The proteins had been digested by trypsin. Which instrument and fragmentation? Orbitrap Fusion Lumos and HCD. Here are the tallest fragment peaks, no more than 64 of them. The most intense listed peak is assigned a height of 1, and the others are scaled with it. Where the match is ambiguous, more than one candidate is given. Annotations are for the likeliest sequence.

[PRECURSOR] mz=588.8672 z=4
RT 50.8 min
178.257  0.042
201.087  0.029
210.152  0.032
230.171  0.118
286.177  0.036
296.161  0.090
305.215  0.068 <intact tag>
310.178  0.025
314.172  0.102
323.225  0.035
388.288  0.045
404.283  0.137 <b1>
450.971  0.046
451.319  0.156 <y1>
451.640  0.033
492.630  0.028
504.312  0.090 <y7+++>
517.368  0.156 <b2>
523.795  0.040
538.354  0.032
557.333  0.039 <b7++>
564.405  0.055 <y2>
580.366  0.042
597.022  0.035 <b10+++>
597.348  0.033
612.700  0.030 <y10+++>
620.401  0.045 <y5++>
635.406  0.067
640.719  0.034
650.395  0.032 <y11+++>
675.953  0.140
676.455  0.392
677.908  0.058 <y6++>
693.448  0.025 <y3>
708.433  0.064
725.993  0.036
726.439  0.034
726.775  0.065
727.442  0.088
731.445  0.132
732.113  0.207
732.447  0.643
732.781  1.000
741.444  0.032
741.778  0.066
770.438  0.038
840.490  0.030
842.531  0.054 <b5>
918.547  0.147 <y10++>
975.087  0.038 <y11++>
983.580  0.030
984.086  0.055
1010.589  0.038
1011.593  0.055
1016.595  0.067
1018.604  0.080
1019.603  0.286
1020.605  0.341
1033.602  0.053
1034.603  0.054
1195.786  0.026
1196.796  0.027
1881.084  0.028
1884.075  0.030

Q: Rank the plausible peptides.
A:
1. (tmtpro)-VIPLDRDNK(tmtpro)ELK(tmtpro)	99%

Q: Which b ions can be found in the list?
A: b1, b2, b5, b7 and b10.

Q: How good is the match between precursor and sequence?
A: The calculated m/z is 588.8662, so the error is +1.6 ppm.